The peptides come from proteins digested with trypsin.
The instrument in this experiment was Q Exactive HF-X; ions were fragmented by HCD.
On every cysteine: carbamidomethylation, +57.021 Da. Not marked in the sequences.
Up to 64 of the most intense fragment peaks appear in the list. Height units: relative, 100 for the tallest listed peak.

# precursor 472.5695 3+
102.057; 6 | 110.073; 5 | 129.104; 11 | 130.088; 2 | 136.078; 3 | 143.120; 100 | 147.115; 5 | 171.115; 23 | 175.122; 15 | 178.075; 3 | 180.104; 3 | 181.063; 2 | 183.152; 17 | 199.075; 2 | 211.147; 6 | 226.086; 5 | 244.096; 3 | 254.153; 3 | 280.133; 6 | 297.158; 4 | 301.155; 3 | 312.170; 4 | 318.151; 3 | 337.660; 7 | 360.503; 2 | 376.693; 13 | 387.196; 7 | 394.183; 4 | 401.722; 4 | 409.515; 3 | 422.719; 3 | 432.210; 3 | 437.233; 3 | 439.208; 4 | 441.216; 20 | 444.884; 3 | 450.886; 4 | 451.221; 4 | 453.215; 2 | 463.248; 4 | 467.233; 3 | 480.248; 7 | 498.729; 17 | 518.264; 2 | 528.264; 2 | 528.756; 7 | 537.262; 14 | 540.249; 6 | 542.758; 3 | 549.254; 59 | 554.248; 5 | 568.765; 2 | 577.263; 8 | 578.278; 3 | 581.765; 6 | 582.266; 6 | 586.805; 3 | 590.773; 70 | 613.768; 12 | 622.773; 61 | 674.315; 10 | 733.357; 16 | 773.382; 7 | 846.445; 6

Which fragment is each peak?
175.122 (y1 +R), 674.315 (y5), 337.660 (y5²⁺), 773.382 (y6 +V), 387.196 (y6²⁺), 480.248 (y8²⁺ +SV), 537.262 (y9²⁺ +N), 586.805 (y10²⁺ +V), 244.096 (b2 +EN), 528.264 (y9-H2O²⁺), 528.756 (y9-NH3²⁺), 226.086 (b2-H2O), 102.057 (a1), 110.073 (H immonium)

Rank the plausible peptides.
ENVNSVVHCTTR
Chance of being right: 99%

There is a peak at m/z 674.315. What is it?
For m/z 674.315, the assignment is y5: the last 5 residues (HCTTR), charge 1+.

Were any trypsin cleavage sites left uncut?
No site was missed.